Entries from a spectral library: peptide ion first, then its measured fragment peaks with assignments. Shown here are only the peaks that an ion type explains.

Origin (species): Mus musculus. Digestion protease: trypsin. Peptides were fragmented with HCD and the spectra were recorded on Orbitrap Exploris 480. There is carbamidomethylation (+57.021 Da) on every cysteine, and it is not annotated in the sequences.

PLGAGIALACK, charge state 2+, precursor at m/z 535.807
129.102:13% (y1-H2O)
130.086:5% (y1-NH3)
133.043:4% (C(cam) immonium)
147.113:12% (y1)
183.149:100% (a2)
211.144:27% (b2)
242.150:4% (internal LGA)
268.165:9% (b3)
307.143:13% (y2)
339.204:6% (b4)
378.181:11% (y3)
491.267:7% (y4)
562.303:13% (y5)
580.347:4% (b7)
732.407:15% (y7)
803.438:6% (y8)
860.467:85% (y9)
973.550:23% (y10)
Match probability: 99%

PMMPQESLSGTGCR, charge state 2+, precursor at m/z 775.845
175.119:10% (y1)
201.105:29% (a2)
229.101:83% (b2)
240.134:10% (internal LSG-H2O)
258.145:37% (internal LSG)
360.141:17% (b3)
532.238:12% (y5-H2O)
596.276:39% (y11++)
637.275:17% (y6)
661.800:18% (y12++)
750.358:9% (y7)
837.394:13% (y8)
966.438:13% (y9)
1191.545:100% (y11)
1322.577:15% (y12)
Match probability: 99%

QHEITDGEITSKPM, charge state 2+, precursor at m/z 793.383
110.071:7% (H immonium)
216.135:25% (internal SK)
247.111:100% (y2)
249.098:31% (b2-NH3)
266.126:21% (b2)
317.182:13% (internal TSK)
375.207:11% (y3)
378.141:25% (b3-NH3)
395.166:13% (b3)
462.237:7% (y4)
490.240:5% (b4-H2O)
491.227:12% (b4-NH3)
508.249:5% (b4)
553.756:6% (b10-H2O++)
563.285:10% (y5)
592.272:4% (b5-NH3)
661.327:6% (b12-H2O++)
706.315:10% (b6-H2O)
707.305:12% (b6-NH3)
710.343:6% (b13-NH3++)
729.346:5% (y13++)
784.377:37% (parent-H2O++)
784.873:52% (parent-NH3++)
862.422:6% (y8)
892.385:10% (b8-H2O)
893.369:21% (b8-NH3)
910.380:9% (b8)
977.455:6% (y9)
1005.456:7% (b9-H2O)
1006.457:17% (b9-NH3)
1023.475:9% (b9)
1078.512:17% (y10)
1106.500:7% (b10-H2O)
1107.506:8% (b10-NH3)
1124.514:6% (b10)
1191.589:8% (y11)
1194.541:10% (b11-NH3)
1211.552:6% (b11)
1320.649:12% (y12)
1321.645:26% (b12-H2O)
1322.636:31% (b12-NH3)
Match probability: 99%